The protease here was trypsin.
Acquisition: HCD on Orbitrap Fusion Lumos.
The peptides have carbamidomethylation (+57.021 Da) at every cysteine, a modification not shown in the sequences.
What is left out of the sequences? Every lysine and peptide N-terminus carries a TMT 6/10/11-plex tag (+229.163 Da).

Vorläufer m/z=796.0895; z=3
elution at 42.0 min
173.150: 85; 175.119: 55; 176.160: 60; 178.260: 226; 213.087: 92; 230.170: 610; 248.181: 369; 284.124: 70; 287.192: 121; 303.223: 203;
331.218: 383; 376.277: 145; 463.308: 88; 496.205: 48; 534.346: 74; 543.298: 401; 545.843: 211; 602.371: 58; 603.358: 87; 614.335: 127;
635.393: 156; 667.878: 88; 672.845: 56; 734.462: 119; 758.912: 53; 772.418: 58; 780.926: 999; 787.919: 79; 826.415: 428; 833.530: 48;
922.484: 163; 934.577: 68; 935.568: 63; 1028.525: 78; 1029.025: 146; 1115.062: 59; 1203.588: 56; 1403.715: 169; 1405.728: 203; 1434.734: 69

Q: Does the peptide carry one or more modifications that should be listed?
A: No, none to report.

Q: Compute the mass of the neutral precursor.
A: Mass (neutral) 2385.247 Da, computed as (m/z − 1.00728) × 3.

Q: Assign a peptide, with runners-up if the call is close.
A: TPDAPDPEEDRTVVTASK
ID confidence: 99%

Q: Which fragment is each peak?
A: y12++ (780.926), tag ion (230.170), b6+ (826.415), b3+ (543.298), b1+ (331.218), y8++ (545.843), a1+ (303.223), y15++ (922.484), y4+ (635.393), y17++ isotope (1029.025), y1+ (376.277), b4+ (614.335), y5+ (734.462), int. PD (213.087), y10++ (667.878), y2+ (463.308), y9++ (603.358), y17++ (1028.525), y3+ (534.346), int. PDA (284.124), y7+ (934.577), y12-NH3++ (772.418), int. PDAPD (496.205), y6+ (833.530)

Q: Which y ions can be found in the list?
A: y1, y2, y3, y4, y5, y6, y7, y8, y9, y10, y12, y15 and y17.

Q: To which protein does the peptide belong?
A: Rho guanine nucleotide exchange factor 26 (Arhgef26, A0A8C2QK10), residues 144 to 161; it is shared, with other genes numbering 1.

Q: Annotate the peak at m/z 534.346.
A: The peak at m/z 534.346 is the ion y3+, which here means the last 3 residues (ASK), charge 1+.